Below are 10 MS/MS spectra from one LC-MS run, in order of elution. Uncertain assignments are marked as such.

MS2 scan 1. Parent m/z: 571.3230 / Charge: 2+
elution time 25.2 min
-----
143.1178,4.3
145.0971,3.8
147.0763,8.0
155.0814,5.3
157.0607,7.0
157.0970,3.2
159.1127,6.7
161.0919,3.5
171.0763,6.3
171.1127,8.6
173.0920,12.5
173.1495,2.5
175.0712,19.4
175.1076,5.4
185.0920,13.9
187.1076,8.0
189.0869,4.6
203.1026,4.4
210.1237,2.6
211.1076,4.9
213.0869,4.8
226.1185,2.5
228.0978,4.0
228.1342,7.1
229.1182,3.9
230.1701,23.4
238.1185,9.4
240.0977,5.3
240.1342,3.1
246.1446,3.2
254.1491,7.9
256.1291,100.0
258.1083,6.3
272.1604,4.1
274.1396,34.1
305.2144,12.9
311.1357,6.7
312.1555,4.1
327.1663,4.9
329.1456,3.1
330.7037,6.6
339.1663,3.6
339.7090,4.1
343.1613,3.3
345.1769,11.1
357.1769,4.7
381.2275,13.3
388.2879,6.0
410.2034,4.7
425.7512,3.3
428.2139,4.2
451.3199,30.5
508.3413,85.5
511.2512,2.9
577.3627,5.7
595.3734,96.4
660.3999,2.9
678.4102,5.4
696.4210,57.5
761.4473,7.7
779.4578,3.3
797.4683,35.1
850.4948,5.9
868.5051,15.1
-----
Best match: SSVATTSGK[TMTpro]
Probability: 99%
Fragment matches:
451.32: y1
508.34: y2
595.37: y3
696.42: y4
797.47: y5
868.51: y6
175.07: b2
274.14: b3
345.18: b4
577.36: y3-H2O
678.41: y4-H2O
339.71: y4-H2O²⁺
779.46: y5-H2O
850.49: y6-H2O
425.75: y6-H2O²⁺
157.06: b2-H2O
256.13: b3-H2O
327.17: b4-H2O
428.21: b5-H2O
147.08: a2
246.14: a3
143.12: internal-VA-CO
145.10: internal-AT-CO
155.08: internal-AT-H2O
159.11: internal-SV-CO
161.09: internal-TS-CO
171.08: internal-TS-H2O
171.11: internal-VA
173.09: internal-AT
175.11: internal-TT-CO
185.09: internal-TT-H2O
187.11: internal-SV
189.09: internal-TS
203.10: internal-TT
254.15: internal-VAT-H2O
272.16: internal-VAT
305.21: tag ion

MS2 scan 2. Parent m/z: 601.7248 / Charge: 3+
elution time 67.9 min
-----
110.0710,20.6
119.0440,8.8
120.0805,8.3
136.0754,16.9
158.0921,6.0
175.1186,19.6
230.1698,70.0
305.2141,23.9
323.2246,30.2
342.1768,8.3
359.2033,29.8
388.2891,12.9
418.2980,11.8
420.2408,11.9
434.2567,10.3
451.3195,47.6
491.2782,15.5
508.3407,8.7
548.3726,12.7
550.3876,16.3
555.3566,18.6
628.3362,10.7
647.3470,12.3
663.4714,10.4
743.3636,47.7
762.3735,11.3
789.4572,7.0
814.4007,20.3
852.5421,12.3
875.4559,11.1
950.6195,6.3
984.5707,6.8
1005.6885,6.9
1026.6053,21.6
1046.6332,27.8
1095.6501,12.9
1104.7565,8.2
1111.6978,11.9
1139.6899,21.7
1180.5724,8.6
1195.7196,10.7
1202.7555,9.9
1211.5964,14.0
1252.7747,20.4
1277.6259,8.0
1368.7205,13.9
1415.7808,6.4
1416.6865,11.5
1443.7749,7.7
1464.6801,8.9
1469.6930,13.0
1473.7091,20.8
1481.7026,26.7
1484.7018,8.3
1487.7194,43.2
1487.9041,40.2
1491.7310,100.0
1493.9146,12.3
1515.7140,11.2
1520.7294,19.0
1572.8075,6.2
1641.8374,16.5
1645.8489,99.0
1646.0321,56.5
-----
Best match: [TMTpro]-K[TMTpro]DSSLIVK[TMTpro] as its M+1 isotope
Probability: 80%
Fragment matches:
451.32: y1
550.39: y2
663.47: y3
950.62: y6
852.54: b2
1026.61: b4
1139.69: b5
1252.77: b6
1111.70: a5
305.21: tag ion

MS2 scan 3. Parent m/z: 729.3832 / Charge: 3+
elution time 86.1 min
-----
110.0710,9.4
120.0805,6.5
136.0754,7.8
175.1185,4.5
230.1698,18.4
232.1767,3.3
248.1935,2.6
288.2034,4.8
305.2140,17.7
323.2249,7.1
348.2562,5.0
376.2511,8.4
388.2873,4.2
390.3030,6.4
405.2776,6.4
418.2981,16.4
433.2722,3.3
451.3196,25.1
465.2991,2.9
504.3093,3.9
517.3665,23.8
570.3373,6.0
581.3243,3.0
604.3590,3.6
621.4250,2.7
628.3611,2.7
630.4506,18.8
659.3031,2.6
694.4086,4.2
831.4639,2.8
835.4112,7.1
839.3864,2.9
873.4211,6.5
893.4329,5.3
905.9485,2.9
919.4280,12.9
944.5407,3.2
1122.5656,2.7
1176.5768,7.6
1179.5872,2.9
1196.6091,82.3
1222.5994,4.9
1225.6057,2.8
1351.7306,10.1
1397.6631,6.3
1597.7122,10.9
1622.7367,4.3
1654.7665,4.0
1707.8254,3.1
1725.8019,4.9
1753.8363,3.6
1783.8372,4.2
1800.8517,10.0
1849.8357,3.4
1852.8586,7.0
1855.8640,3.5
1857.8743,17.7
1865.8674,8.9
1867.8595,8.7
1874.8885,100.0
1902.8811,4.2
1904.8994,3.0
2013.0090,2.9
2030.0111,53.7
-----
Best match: no peptide assigned

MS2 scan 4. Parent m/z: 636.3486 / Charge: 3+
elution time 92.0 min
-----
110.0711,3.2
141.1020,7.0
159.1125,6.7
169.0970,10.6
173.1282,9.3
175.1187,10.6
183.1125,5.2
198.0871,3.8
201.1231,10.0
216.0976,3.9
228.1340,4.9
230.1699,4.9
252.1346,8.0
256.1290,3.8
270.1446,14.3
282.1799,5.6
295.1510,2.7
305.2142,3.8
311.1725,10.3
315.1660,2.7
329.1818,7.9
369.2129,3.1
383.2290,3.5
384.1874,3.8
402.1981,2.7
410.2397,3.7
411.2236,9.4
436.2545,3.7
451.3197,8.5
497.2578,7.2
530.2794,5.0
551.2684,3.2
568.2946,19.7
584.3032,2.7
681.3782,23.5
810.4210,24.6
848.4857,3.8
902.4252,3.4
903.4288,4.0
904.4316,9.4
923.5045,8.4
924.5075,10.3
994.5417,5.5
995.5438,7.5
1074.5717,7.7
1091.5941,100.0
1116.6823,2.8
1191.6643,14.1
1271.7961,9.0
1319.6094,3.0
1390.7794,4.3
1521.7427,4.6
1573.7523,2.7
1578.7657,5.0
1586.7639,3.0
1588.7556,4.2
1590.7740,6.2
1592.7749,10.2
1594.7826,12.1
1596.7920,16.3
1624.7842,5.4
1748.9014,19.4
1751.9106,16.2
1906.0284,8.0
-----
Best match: no peptide assigned

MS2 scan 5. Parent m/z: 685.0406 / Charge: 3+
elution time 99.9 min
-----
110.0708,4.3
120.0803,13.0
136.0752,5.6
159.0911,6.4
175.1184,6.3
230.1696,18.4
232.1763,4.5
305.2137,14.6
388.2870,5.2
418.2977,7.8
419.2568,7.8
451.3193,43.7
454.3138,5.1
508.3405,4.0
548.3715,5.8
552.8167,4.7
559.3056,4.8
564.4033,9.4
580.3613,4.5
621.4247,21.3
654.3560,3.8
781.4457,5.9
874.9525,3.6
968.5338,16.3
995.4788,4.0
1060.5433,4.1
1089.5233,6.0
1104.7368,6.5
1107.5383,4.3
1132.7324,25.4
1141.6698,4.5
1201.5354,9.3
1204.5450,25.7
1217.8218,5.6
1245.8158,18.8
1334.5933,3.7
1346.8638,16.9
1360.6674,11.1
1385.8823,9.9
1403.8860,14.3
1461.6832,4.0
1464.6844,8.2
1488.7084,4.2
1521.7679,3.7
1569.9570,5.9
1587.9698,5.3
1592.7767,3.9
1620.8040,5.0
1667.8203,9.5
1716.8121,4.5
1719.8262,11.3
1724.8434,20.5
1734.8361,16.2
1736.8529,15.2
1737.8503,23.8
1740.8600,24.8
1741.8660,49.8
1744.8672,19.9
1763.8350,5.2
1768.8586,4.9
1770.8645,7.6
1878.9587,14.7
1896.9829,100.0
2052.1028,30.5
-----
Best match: [TMTpro]-NLSFNITEDELK[TMTpro] and a sodium ion in place of a proton (+21.982 Da), position not fixed by the fragments
Probability: 40%
Fragment matches:
451.32: y1
564.40: y2
1060.54: y6
1521.77: y10
419.26: b1
1360.67: b9
120.08: imm. F
305.21: tag ion

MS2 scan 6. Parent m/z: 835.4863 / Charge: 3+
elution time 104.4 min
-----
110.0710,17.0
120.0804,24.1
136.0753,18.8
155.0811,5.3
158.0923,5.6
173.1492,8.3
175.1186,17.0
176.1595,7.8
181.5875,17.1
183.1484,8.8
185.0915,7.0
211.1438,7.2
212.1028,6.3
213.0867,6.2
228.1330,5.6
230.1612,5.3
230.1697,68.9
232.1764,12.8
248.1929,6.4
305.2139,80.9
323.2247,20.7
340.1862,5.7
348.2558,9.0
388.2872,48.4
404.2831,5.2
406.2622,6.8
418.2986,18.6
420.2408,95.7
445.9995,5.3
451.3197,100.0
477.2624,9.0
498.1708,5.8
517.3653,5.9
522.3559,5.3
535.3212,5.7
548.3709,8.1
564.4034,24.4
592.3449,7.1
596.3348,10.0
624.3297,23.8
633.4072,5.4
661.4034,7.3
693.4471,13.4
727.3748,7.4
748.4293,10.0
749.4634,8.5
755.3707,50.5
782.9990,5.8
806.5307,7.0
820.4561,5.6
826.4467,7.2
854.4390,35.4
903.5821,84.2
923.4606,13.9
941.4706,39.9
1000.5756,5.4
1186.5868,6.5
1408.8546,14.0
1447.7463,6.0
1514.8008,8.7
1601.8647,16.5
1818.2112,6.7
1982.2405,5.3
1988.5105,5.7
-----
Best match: [TMTpro]-N[Deamidated]GFMVSPMK[TMTpro]PLEIK[TMTpro]
Probability: 99%
Fragment matches:
451.32: y1
564.40: y2
693.45: y3
806.53: y4
903.58: y5
420.24: b1
477.26: b2
624.33: b3
755.37: b4
854.44: b5
941.47: b6
1601.86: b9
923.46: b6-H2O
596.33: a3
727.37: a4
826.45: a5
183.15: internal-PL-CO
185.09: internal-SP
211.14: internal-PL
340.19: internal-PLE
661.40: internal-PMK[TMTpro]
748.43: internal-SPMK[TMTpro]
1000.58: internal-PMK[TMTpro]PLE
120.08: imm. F
305.21: tag ion

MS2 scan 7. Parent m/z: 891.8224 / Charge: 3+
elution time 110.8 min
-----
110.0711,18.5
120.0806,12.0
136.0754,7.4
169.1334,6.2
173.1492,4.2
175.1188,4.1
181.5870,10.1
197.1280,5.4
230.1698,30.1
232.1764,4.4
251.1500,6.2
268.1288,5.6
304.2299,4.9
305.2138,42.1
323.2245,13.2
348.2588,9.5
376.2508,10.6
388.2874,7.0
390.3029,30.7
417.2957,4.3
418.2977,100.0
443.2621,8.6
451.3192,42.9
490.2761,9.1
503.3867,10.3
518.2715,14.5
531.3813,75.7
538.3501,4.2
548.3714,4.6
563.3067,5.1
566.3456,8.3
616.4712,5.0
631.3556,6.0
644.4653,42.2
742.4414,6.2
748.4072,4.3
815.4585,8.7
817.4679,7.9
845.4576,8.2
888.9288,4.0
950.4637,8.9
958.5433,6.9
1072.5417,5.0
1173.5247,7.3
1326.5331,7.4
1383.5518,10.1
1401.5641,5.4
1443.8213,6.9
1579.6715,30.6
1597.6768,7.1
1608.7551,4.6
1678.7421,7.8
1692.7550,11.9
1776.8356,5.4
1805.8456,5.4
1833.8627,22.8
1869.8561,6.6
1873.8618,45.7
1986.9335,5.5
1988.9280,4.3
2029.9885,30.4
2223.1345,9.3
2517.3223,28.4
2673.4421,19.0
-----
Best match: [TMTpro]-LILPVGPAGGNQMLEQYDK[TMTpro] plus a sodium ion in place of a proton (+21.982 Da), site not determined
Probability: 40%
Fragment matches:
451.32: y1
566.35: y2
1608.76: y11
1776.84: y13
888.93: y13²⁺
1833.86: y14
2029.99: y16
418.30: b1
531.38: b2
644.47: b3
2223.13: b18
390.30: a1
503.39: a2
616.47: a3
2673.44: prec
169.13: internal-PV-CO
197.13: internal-PV
136.08: imm. Y
305.21: tag ion

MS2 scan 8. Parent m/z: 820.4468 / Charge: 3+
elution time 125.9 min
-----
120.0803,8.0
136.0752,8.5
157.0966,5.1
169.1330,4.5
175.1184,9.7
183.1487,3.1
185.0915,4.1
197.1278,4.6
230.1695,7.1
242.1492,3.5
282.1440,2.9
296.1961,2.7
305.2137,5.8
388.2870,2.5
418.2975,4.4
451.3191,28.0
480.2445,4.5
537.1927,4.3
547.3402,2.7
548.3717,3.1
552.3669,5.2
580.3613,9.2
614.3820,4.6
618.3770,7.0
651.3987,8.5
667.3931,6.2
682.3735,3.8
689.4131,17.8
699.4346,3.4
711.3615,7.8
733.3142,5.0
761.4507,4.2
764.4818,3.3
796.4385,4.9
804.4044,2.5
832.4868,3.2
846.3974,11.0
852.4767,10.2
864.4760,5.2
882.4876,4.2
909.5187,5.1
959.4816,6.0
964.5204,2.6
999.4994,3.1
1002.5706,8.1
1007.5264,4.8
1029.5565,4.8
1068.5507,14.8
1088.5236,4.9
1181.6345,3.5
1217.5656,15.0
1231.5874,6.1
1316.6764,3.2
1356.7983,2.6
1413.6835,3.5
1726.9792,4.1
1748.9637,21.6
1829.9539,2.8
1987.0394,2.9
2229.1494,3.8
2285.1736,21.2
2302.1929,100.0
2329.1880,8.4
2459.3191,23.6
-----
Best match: [TMTpro]-SFGDLQEQILPYLVGVAQR plus a sodium ion in place of a proton (+21.982 Da), site not determined
Probability: 30%
Fragment matches:
175.12: y1
1002.57: y9
1356.80: y12
1748.96: y15
711.36: b4
1231.59: b8
1987.04: b15
2459.32: prec
120.08: imm. F
136.08: imm. Y
305.21: tag ion

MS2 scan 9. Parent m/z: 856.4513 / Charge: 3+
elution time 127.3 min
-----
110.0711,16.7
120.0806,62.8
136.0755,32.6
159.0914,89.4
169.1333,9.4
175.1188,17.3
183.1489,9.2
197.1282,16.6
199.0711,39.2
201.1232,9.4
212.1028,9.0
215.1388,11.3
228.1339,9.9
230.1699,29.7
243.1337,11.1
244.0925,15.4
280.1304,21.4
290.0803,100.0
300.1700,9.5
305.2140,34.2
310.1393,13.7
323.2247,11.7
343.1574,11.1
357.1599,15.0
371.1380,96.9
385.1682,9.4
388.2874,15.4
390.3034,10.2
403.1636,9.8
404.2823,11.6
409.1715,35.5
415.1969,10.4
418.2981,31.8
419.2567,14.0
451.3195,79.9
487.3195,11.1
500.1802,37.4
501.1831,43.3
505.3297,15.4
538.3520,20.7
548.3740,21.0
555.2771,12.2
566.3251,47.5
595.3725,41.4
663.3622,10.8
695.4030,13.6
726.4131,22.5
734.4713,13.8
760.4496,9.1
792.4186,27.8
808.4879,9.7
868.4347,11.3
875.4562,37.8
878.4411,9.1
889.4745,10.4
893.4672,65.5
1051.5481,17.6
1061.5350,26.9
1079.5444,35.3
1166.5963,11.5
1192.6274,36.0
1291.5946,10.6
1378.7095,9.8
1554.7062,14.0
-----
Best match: [TMTpro]-NFPETWIWLDAYMGSK[TMTpro] as its M+1 isotope
Probability: 99%
Fragment matches:
451.32: y1
538.35: y2
595.37: y3
726.41: y4
889.47: y5
419.26: b1
566.33: b2
792.42: b4
893.47: b5
1079.54: b6
1192.63: b7
1378.71: b8
875.46: b5-H2O
1061.54: b6-H2O
1051.55: a6
300.17: internal-WI
415.20: internal-WLD
120.08: imm. F
136.08: imm. Y
159.09: imm. W
305.21: tag ion

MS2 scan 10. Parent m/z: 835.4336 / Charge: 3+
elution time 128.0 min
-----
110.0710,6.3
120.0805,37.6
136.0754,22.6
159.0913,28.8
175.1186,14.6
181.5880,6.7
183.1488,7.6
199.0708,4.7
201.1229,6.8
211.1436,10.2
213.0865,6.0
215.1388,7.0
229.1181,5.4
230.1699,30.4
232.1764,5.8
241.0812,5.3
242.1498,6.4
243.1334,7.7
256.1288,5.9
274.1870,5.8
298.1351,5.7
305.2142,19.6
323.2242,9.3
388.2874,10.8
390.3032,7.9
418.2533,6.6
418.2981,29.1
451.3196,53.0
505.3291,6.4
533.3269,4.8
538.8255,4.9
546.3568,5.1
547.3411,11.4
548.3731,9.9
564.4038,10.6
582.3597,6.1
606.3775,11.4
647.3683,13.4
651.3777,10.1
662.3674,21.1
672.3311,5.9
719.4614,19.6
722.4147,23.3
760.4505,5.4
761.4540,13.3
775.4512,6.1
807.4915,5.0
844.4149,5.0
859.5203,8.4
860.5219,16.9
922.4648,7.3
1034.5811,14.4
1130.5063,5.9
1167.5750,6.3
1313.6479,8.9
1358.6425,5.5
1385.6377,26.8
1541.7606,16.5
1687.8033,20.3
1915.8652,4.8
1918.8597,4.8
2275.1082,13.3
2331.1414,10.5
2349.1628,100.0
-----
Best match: [TMTpro]-LEDLSESIVNDFAYMK[TMTpro] with a sodium ion in place of a proton (+21.982 Da); the site is not settled
Probability: 90%
Fragment matches:
451.32: y1
582.36: y2
1313.65: y8
418.30: b1
547.34: b2
662.37: b3
775.45: b4
1541.76: b11
390.30: a1
120.08: imm. F
136.08: imm. Y
305.21: tag ion

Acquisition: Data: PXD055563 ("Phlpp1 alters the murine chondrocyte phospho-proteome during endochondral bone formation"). Species of origin: Mus musculus. Sample conditions: material: chondrocytes; extract: total protein (unenriched); fraction: 04. Digestion was done with trypsin. Run on Orbitrap Fusion Lumos.